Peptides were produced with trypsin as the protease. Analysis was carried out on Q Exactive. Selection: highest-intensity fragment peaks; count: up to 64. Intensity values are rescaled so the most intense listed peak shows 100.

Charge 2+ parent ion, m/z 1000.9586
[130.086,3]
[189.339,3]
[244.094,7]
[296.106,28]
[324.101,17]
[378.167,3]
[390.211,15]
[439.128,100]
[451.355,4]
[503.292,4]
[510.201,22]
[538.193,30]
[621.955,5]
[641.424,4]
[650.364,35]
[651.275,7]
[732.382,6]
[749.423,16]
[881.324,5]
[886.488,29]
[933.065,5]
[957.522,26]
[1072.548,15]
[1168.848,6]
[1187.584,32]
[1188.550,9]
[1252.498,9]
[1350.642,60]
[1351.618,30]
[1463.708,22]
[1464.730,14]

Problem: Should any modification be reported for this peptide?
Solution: Yes. The peptide carries the following: carbamidomethylation on C1.

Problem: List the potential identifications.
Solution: C(cam)YDVLYDDAHVFLQSR
Match confidence: 99%

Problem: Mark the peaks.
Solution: 390.21 -> y3 +QSR | 503.29 -> y4 +L | 650.36 -> y5 +F | 749.42 -> y6 +V | 886.49 -> y7 +H | 957.52 -> y8 +A | 1072.55 -> y9 +D | 1187.58 -> y10 +D | 1350.64 -> y11 +Y | 1463.71 -> y12 +L | 732.38 -> y12++ | 324.10 -> b2 +C(cam)Y | 439.13 -> b3 +D | 538.19 -> b4 +V | 651.28 -> b5 +L | 1252.50 -> b10 | 296.11 -> a2 | 510.20 -> a4 | 378.17 -> YDV internal

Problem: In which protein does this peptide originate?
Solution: Male fertility factor kl3 (kl-3, A8Y5B7), residues 2398 to 2413.

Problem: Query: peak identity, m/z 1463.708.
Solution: What appears at m/z 1463.708 is y12, namely the last 12 residues (LYDDAHVFLQSR), charge 1+.